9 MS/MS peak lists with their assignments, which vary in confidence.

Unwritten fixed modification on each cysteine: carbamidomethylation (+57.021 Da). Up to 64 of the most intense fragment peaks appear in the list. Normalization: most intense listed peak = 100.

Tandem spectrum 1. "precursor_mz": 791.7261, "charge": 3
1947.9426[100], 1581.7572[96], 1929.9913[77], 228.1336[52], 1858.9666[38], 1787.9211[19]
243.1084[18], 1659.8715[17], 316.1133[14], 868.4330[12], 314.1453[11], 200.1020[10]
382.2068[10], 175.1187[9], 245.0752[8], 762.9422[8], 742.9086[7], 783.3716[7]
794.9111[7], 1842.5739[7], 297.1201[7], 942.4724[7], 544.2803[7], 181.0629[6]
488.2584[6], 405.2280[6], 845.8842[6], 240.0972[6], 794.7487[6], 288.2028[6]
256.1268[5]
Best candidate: ADEQAAQATQERISALESDLAR (prob. 90%)
Labelled peaks:
ion	m/z
y1	175.1187
b3	316.1133
y14^2+	794.9111
y15	1659.8715
y16	1787.9211
y17	1858.9666
y18	1929.9913

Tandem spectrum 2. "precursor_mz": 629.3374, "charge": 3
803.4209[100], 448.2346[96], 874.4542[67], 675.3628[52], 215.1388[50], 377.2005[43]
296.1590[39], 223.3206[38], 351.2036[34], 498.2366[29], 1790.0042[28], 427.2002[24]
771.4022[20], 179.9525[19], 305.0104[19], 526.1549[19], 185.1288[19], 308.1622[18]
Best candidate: ELAMAIAAAGLAQNLAAMR (prob. 90%)
Labelled peaks:
ion	m/z
internal LA	185.1288
a2	215.1388
b3-H2O	296.1590
y3	377.2005
b4-H2O	427.2002
y4	448.2346
b5-H2O	498.2366
y6	675.3628
b8	771.4022
y7	803.4209
y8	874.4542

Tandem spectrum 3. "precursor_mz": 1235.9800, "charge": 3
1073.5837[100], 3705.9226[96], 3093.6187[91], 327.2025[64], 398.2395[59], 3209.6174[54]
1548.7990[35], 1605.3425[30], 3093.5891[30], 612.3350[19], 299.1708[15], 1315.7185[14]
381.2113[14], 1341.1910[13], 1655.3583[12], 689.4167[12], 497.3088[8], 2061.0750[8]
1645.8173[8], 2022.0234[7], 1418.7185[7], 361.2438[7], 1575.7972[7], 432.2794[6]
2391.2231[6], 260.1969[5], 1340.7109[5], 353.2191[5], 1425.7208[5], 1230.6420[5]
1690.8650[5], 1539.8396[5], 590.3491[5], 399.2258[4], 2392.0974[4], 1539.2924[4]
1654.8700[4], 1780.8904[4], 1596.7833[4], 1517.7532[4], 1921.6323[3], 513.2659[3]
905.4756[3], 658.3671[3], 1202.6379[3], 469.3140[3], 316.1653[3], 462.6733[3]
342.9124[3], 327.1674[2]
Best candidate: VNLAVDPFAVGQNRFTLAFAGSDNKPATDVSAATIK (prob. 90%)
Labelled peaks:
ion	m/z
y2	260.1969
internal NLA	299.1708
internal PFA	316.1653
b3	327.2025
y3	361.2438
b4-NH3	381.2113
b4	398.2395
internal LAVD	399.2258
y4	432.2794
a5	469.3140
b5	497.3088
y6	590.3491
b6	612.3350
y13^2+	658.3671
y7	689.4167
y11	1073.5837
y13	1315.7185
y26^2+	1340.7109
y28^2+	1425.7208
y15	1517.7532
y30-NH3^2+	1539.2924
y31-NH3^2+	1596.7833
y31^2+	1605.3425
y17	1645.8173
y32^2+	1654.8700
y32^2+ 13C	1655.3583
b19	2061.0750
b23	2391.2231
y31	3209.6174
prec	3705.9226

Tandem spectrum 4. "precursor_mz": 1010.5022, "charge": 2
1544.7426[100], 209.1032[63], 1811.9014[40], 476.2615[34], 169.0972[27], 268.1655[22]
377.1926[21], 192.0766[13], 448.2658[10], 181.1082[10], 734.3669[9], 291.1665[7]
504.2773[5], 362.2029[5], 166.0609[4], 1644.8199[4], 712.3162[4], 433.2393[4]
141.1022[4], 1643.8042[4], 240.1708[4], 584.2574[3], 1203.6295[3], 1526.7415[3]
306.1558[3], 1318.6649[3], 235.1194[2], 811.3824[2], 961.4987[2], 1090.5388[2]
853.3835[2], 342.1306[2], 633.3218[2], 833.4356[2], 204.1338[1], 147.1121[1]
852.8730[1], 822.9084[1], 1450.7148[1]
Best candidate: AHPAVPEDLEQVTEAAASGK (prob. 99%)
Labelled peaks:
ion	m/z
internal PA-CO	141.1022
y1	147.1121
internal PA	169.0972
a2	181.1082
y2	204.1338
b2	209.1032
internal HP	235.1194
internal PAV	268.1655
y3	291.1665
b3	306.1558
internal PED	342.1306
y4	362.2029
b4	377.1926
y5	433.2393
a5	448.2658
b5	476.2615
y6	504.2773
internal PEDLE	584.2574
y7	633.3218
internal PEDLEQ	712.3162
y8	734.3669
y9	833.4356
y10	961.4987
y11	1090.5388
y12	1203.6295
y15-H2O	1526.7415
y15	1544.7426
y16	1643.8042
y16 13C	1644.8199
y18	1811.9014

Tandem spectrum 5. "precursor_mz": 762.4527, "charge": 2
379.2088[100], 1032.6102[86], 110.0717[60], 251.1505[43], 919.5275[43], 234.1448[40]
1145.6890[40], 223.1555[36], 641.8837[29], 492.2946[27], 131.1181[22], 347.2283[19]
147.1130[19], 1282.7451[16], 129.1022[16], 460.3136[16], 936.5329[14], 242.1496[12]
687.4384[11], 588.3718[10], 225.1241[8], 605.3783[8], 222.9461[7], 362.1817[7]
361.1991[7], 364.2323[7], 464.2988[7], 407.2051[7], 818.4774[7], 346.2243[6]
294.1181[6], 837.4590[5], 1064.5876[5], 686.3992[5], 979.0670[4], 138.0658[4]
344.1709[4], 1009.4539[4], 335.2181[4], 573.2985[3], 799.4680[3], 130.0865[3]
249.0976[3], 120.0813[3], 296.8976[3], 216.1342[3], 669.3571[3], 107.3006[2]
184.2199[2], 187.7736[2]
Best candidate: LQHILTMVQLLSK (prob. 99%)
Labelled peaks:
ion	m/z
immonium H	110.0717
y1-H2O	129.1022
y1-NH3	130.0865
y1	147.1130
y2-H2O	216.1342
internal HI-CO	223.1555
b2-NH3	225.1241
y2	234.1448
b2	242.1496
internal HI	251.1505
y6-H2O^2+	335.2181
y3	347.2283
b3-H2O	361.1991
b3-NH3	362.1817
internal HIL	364.2323
b3	379.2088
y4	460.3136
a4	464.2988
b4	492.2946
y5	588.3718
b5	605.3783
y11^2+	641.8837
y6	687.4384
y7	818.4774
b7	837.4590
y8	919.5275
b8	936.5329
y9	1032.6102
b9	1064.5876
y10	1145.6890
y11	1282.7451

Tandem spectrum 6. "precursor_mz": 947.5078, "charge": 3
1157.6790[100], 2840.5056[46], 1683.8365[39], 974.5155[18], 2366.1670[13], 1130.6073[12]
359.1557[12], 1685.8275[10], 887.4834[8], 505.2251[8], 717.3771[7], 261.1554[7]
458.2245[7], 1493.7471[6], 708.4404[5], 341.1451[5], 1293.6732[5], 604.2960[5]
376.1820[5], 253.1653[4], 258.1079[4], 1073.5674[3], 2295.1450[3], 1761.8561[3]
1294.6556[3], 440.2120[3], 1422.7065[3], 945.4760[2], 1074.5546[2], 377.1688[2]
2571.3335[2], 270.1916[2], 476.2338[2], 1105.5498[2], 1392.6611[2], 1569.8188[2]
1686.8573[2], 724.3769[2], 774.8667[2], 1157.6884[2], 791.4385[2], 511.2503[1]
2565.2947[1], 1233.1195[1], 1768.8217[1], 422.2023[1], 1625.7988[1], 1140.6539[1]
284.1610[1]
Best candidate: IRPLIDNGTISSWDDPRLPTLSAFR (prob. 60%); or something else (prob. 40%)
Labelled peaks:
ion	m/z
b2-NH3	253.1653
b2	270.1916
b6	708.4404
y7	791.4385
y10-NH3	1140.6539
y10	1157.6790
b15	1683.8365
y23	2571.3335
prec	2840.5056

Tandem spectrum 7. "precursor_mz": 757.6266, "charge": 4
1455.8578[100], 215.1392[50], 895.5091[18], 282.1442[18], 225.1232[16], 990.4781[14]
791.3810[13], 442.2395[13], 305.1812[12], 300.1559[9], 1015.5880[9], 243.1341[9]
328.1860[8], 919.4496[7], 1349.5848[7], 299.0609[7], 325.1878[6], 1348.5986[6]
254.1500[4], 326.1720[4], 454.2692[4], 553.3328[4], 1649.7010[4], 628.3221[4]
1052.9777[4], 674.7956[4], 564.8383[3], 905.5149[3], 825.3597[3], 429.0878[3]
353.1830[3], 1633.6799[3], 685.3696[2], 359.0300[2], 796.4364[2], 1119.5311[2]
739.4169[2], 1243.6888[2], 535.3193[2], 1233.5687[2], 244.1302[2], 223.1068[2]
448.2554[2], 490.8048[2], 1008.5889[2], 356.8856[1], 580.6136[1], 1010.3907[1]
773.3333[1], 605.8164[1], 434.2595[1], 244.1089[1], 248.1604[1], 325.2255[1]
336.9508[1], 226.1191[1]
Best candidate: EIGAPLDKVWGVISDVDNEAQYWHGTK (prob. 99%)
Labelled peaks:
ion	m/z
a2	215.1392
b2-H2O	225.1232
internal GAP	226.1191
b2	243.1341
internal WG	244.1089
internal DK	244.1302
y2	248.1604
b3-H2O	282.1442
b3	300.1559
y3	305.1812
internal PLD	326.1720
b4-H2O	353.1830
y4	442.2395
internal PLDK	454.2692
internal PLDKV	553.3328
y5	628.3221
y11^2+	674.7956
internal PLDKVW	739.4169
y13-NH3^2+	773.3333
y6	791.3810
y14^2+	825.3597
b9-H2O	905.5149
y7	919.4496
y8	990.4781
y18^2+	1052.9777
y9	1119.5311
y10	1233.5687
y11	1348.5986
y14	1649.7010

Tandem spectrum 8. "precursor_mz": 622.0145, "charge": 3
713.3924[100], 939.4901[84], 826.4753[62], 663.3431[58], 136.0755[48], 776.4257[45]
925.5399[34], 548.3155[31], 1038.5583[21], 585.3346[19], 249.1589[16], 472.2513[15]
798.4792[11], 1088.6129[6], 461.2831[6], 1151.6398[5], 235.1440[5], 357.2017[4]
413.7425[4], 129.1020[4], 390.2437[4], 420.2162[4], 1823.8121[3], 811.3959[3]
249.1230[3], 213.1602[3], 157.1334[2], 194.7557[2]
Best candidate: RTDVLQIVYLDSASRK (prob. 99%)
Labelled peaks:
ion	m/z
y1-H2O	129.1020
immonium Y	136.0755
internal VL	213.1602
b6^2+	357.2017
y3	390.2437
b7^2+	413.7425
y4	461.2831
b4	472.2513
y5	548.3155
b5	585.3346
y6	663.3431
b6	713.3924
y7	776.4257
a7	798.4792
b7	826.4753
b8	925.5399
y8	939.4901
y9	1038.5583
b9	1088.6129
y10	1151.6398

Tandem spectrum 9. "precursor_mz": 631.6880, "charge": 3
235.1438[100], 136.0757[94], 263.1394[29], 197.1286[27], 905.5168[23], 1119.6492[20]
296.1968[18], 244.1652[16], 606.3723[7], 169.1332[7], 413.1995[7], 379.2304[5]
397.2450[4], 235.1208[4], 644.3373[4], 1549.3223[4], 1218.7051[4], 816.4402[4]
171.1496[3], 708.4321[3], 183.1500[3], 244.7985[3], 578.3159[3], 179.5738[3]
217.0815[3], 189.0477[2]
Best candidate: YVSEPVVTIAVEPKHPK (prob. 90%)
Labelled peaks:
ion	m/z
immonium Y	136.0757
internal PV-CO	169.1332
internal PV	197.1286
internal SE	217.0815
internal HP	235.1208
a2	235.1438
y2	244.1652
b2	263.1394
internal PVV	296.1968
internal PVVT	397.2450
internal VSEP	413.1995
y5	606.3723
b15-H2O^2+	816.4402
y8	905.5168
y10	1119.6492
y11	1218.7051

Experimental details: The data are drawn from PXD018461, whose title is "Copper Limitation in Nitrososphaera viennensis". In terms of species, the sample is from Nitrososphaera viennensis EN76. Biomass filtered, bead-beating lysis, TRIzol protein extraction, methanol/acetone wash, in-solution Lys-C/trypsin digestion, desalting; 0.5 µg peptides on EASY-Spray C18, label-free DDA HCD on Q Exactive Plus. Enzyme used for proteolysis: trypsin. The experiment used Q Exactive Plus as its mass spectrometer. Multiply charged fragments may be listed at their singly charged m/z, since the data were charge-deconvoluted.